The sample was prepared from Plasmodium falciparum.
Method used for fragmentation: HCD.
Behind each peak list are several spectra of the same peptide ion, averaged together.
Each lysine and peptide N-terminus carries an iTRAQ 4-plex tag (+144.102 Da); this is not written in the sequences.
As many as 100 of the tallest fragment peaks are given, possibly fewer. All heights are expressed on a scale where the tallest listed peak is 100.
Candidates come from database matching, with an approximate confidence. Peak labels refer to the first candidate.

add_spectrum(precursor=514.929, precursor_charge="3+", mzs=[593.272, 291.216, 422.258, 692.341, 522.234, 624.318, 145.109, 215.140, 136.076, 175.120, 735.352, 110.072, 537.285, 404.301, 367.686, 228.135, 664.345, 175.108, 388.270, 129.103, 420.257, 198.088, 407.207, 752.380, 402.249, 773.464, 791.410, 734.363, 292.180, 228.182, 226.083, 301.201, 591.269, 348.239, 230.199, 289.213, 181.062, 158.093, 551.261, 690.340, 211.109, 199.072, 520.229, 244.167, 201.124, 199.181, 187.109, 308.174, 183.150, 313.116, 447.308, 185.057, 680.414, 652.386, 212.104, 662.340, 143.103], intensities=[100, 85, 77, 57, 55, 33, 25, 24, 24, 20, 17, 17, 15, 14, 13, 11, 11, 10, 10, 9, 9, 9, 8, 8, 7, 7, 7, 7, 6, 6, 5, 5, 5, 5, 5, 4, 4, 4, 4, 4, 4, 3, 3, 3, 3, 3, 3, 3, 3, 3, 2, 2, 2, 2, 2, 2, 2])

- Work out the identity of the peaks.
  y1 +K at 291.216; y2 +M at 422.258; y3 +D at 537.285; y4 +S at 624.318; y5 +Q at 752.380; b1 +F at 292.180; b2 +D at 407.207; b3 +D at 522.234; b4 +A at 593.272; b5 +V at 692.341; b6 +V at 791.410; y5-H2O at 734.363; y5-NH3 at 735.352; y5-H2O^2 at 367.686; a5 at 664.345; VQ internal at 228.135; cleaved tag at 145.109

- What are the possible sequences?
  1) FDDAVVQSDMK [99%]

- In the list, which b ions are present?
  b1, b2, b3, b4, b5 and b6.

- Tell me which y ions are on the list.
  y1, y2, y3, y4 and y5.

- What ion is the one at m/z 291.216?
  The peak at m/z 291.216 is the ion y1, which here means the last residue (K), charge 1+.